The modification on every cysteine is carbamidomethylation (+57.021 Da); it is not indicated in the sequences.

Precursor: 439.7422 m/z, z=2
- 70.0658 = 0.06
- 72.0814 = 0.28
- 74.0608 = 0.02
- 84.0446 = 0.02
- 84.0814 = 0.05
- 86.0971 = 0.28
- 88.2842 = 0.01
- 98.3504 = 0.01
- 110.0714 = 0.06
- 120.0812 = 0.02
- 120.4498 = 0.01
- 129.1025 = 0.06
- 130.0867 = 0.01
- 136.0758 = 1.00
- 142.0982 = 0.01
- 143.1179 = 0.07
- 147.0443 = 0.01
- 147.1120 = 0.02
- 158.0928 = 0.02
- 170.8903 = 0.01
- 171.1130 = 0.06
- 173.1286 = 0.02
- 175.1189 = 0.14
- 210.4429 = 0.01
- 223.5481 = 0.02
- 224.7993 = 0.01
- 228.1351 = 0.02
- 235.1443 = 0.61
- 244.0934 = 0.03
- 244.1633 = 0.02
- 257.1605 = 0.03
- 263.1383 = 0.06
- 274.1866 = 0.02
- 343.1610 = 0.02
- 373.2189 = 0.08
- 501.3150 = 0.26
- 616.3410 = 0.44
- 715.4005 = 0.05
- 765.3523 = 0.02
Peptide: YVDGAVVR, near certain, 98%
Modifications: none
Calculated mass: 877.4658 Da
Cleavages seen: 4 of 7
Organism: Verticillium dahliae
Order not fixed by the main ion series: Y1-V2, G4-V6
Assignments:
- 72.0814: V immonium
- 136.0758: Y immonium
- 143.1179: int. AV-CO
- 158.0928: y1-NH3
- 171.1130: int. AV
- 175.1189: y1
- 228.1351: int. GAV
- 235.1443: a2
- 244.0934: int. DGA
- 257.1605: y2-NH3
- 263.1383: b2
- 274.1866: y2
- 343.1610: int. VDGA
- 501.3150: y5
- 616.3410: y6

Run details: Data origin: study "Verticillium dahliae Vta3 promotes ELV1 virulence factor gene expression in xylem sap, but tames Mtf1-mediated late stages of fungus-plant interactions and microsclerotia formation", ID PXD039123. The sample comes from Verticillium dahliae JR2. Sample details: strain: JR2; material: mycelium; medium: potato dextrose medium; time: 5 days growth; extract: GFP-Trap pull-down eluate. Protein cleavage by trypsin. The mass spectrometer was Q Exactive HF. Fragments with a clear isotope pattern were recalculated as singly charged ions.